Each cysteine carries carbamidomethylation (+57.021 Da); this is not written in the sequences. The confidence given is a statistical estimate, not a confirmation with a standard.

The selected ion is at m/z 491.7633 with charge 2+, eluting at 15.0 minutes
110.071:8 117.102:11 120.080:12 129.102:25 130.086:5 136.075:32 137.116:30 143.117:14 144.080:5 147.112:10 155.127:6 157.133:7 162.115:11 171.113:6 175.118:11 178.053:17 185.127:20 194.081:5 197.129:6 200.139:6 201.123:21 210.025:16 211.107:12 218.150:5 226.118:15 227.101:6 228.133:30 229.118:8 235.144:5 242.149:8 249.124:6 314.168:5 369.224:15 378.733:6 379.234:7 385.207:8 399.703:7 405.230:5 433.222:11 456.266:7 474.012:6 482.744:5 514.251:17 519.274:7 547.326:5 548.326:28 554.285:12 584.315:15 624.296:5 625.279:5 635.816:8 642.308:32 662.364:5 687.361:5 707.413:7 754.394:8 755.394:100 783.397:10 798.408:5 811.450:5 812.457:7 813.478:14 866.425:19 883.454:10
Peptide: VQLQEAER[Label:13C(6)15N(4)]
Conf.: secure
Chemical formula: C34[13C]6H69N9[15N]4O15; Calculated monoisotopic mass: 981.5119 Da; Matched intensity: 36%; Backbone bonds with an ion: 7 of 7; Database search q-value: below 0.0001; Protein match: Kinectin (KTN1, Q86UP2); Residues: 488-495; Measured neutral mass: 981.512 Da
Interpreted peaks:
m/z 755.39: y6
m/z 642.31: y5
m/z 228.13: b2
m/z 185.13: y1
m/z 866.43: y7-NH3
m/z 514.25: y4
m/z 211.11: b2-NH3
m/z 433.22: y7-H2O++
m/z 883.45: y7
m/z 385.21: y3
m/z 200.14: a2
m/z 798.41: b7
m/z 625.28: y5-NH3
m/z 624.30: y5-H2O
m/z 314.17: y2

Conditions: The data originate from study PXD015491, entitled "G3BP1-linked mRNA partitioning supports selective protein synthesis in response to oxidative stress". The analysed material came from Homo sapiens. Conditions of this sample: strain: PC-3; material: cells; extract: streptavidin pull-down of APEX-biotinylated proteins; silac mix: light empty-vector APEX control and heavy APEX-G3BP1. Proteins were cut into peptides with trypsin. The instrument was Orbitrap Fusion Lumos, and the fragmentation method was HCD.